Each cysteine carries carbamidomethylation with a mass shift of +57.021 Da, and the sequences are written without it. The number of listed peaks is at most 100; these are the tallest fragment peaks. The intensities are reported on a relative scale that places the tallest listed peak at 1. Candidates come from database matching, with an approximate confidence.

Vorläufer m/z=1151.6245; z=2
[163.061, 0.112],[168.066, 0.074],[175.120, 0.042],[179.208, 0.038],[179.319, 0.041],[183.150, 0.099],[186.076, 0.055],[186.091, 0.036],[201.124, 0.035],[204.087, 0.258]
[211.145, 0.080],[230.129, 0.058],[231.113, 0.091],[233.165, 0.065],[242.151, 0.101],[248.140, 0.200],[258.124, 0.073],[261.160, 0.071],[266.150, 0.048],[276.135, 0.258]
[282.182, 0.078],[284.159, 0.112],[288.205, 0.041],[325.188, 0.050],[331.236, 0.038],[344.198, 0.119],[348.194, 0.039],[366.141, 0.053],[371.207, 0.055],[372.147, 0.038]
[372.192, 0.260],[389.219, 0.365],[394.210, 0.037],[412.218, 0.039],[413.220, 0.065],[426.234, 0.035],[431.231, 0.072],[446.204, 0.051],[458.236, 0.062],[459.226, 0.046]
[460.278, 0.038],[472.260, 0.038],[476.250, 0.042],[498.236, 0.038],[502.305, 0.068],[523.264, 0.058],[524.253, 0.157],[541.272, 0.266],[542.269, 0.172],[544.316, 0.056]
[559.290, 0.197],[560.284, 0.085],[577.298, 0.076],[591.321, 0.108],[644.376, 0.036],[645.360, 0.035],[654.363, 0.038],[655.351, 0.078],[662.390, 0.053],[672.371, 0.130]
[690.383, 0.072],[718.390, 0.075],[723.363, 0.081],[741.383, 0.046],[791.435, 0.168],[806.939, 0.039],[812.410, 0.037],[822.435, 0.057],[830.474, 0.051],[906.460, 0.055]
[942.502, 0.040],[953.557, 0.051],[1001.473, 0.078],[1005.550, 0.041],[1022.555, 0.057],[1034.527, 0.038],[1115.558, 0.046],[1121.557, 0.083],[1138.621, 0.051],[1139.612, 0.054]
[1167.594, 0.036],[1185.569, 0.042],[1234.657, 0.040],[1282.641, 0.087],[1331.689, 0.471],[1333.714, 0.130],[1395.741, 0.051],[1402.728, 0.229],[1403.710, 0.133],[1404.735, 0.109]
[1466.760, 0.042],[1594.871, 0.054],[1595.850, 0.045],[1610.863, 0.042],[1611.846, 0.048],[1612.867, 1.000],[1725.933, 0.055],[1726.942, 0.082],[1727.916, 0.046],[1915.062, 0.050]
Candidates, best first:
- QFISTLPIAPLSQDSIMELAK (prob. 99%)
Modified residues: none | Monoisotopic mass: 2301.2290 Da | Precursor mass error: +2.4 ppm | Share of listed intensity explained: 54% | Bond coverage: 14 of 20 | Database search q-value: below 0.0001 | Measured neutral mass: 2301.234 Da
Peaks accounted for: 183.150 int. LP-CO, 201.124 y2-NH3, 211.145 int. LP, 233.165 int. FI-CO, 248.140 a2, 258.124 b2-H2O, 261.160 int. FI, 276.135 b2, 282.182 int. PIA, 331.236 y3, 348.194 int. FIS, 371.207 b3-H2O, 372.192 b3-NH3, 389.219 b3, 426.234 int. PLSQ, 458.236 b4-H2O, 459.226 b4-NH3, 460.278 y4, 476.250 b4, 559.290 b5-H2O, 577.298 b5, 591.321 y5, 662.390 a6, 672.371 b6-H2O, 690.383 b6, 791.435 y7, 806.939 y15++, 906.460 y8, 953.557 b9-H2O, 1005.550 y19-NH3++, 1034.527 y9, 1121.557 y10, 1331.689 y12, 1402.728 y13, 1594.871 y15-H2O, 1595.850 y15-NH3, 1612.867 y15, 1725.933 y16, 1726.942 y16 isotope

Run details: The protein sample was treated with trypsin for digestion. MS2 fragmentation method: HCD.